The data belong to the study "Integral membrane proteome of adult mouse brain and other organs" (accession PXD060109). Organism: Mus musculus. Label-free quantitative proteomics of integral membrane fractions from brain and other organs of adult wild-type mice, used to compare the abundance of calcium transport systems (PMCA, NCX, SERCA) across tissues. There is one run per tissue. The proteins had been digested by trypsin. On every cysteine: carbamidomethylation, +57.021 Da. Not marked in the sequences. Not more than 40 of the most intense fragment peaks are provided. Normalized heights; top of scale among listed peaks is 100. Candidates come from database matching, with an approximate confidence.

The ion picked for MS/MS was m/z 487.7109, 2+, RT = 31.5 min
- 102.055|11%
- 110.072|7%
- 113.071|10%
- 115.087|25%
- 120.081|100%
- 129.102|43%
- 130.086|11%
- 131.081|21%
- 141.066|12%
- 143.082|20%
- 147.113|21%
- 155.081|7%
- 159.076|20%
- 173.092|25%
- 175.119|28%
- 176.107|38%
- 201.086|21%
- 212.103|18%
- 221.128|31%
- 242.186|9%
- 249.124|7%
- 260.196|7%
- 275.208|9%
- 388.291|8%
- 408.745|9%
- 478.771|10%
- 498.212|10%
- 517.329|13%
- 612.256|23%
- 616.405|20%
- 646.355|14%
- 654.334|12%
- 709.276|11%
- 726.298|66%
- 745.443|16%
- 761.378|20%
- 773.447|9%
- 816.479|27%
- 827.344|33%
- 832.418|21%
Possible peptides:
  FTNNCYR - 0.99
Modified residues: only the fixed ones
Explained intensity: 38%
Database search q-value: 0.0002
Taxon: Mus musculus
Observed mass: 973.407 Da
Order not fixed by the main ion series: C5-Y6
Peak labels: y(1) +R (175.119); y(3) +CY (498.212); y(4) +N (612.256); y(5) +N (726.298); y(6) +T (827.344); b(2) +FT (249.124); y(5)-NH3 (709.276); a(2) (221.128); immonium F (120.081)